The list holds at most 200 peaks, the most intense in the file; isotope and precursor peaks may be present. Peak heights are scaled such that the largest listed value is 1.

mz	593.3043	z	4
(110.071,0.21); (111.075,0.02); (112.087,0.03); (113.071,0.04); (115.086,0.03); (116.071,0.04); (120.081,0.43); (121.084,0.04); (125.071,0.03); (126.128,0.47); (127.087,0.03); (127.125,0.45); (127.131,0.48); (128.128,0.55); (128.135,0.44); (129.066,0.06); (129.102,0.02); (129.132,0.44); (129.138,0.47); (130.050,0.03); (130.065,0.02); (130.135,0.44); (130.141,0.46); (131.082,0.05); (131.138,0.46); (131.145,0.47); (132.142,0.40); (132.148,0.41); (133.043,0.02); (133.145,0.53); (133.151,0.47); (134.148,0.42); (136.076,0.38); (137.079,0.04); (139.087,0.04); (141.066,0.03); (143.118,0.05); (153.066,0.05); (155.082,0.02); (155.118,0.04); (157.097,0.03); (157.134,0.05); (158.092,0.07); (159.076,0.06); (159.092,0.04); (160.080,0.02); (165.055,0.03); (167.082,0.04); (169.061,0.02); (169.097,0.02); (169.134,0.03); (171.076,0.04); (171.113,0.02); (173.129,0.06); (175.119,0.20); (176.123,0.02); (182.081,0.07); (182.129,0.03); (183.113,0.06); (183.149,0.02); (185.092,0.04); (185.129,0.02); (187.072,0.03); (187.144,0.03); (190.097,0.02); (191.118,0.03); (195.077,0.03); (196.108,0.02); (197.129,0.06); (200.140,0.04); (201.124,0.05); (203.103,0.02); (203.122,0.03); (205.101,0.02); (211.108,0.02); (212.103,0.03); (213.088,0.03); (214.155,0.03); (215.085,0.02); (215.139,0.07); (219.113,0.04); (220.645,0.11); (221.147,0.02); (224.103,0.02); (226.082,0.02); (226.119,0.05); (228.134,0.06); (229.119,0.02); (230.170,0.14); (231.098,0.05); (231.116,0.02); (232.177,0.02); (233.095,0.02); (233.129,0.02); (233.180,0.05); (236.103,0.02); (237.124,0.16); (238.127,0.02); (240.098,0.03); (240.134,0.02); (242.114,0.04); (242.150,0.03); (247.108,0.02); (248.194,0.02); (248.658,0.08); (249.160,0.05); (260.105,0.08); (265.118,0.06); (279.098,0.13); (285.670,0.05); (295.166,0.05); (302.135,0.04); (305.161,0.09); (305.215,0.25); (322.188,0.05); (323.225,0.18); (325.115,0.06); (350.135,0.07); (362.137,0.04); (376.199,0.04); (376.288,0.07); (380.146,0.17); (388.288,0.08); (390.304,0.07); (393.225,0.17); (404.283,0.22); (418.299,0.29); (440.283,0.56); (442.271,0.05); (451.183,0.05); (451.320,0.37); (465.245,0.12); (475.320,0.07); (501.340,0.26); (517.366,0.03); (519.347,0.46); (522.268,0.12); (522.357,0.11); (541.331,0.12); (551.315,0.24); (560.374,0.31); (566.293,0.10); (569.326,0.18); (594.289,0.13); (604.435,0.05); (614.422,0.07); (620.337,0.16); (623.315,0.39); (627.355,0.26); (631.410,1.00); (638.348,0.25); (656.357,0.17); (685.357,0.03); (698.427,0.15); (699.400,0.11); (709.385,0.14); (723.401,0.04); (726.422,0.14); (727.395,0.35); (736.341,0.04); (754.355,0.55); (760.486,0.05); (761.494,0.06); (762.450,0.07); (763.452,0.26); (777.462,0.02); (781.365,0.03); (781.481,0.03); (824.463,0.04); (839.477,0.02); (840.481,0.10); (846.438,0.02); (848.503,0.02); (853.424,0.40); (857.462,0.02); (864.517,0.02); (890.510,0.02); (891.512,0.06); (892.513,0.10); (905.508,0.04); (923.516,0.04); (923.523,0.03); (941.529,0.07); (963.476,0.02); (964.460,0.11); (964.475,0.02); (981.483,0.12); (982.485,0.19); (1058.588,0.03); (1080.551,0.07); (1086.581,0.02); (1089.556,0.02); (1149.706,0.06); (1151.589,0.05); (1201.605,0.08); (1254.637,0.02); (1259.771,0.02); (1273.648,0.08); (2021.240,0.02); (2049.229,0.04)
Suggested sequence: [+304.2071]-YTSALTYDAVQVMTEAFR - 99%
Modified residues: a TMTpro tag on the N-terminus
Calculated monoisotopic mass: 2369.1898 Da
Intensity explained: 58%
Bonds covered: 15 of 17
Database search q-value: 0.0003
Taxon: Rattus norvegicus
Assigned peaks:
y1: 175.119
y2: 322.188
y3: 393.225
y4: 522.268
y5: 623.315
y6: 754.355
y7: 853.424
y8: 981.483
y9: 1080.551
y10: 1151.589
b2: 569.326
b3: 656.357
b4: 727.395
b5: 840.481
b6: 941.529
y1-NH3: 158.092
y2-NH3: 305.161
y3-NH3: 376.199
y6-H2O: 736.341
y8-H2O: 963.476
y8-NH3: 964.460
b2-H2O: 551.315
b3-H2O: 638.348
b4-H2O: 709.385
b6-H2O: 923.516
b7-H2O: 1086.581
b8-H2O: 1201.605
a1: 440.283
a2: 541.331
a4: 699.400
internal-TEA: 302.135
internal-YDA: 350.135
internal-MTE: 362.137
internal-TYD: 380.146
internal-TYDA: 451.183
immonium R-NH3: 112.087
immonium F: 120.081
immonium Y: 136.076
cleaved tag: 305.215
reporter: 126.128
reporter: 127.125
reporter: 127.131
reporter: 128.128
reporter: 128.135
reporter: 129.132
reporter: 129.138
reporter: 130.135
reporter: 130.141
reporter: 131.138
reporter: 131.145
reporter: 132.142
reporter: 132.148
reporter: 133.145
reporter: 133.151
reporter: 134.148
immonium F isotope: 121.084
immonium Y isotope: 137.079
y1 isotope: 176.123
y8-H2O isotope: 964.475

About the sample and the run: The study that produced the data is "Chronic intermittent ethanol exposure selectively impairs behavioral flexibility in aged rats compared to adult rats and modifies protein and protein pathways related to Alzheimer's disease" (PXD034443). Sampled organism(s): Rattus norvegicus. Experimental condition: material: hippocampus; time: young adult (8 weeks old at start); tmt mix: ethanol gavage and water gavage rats; fraction: 11. Proteins were cut into peptides with trypsin. The measurements were made on Q Exactive HF.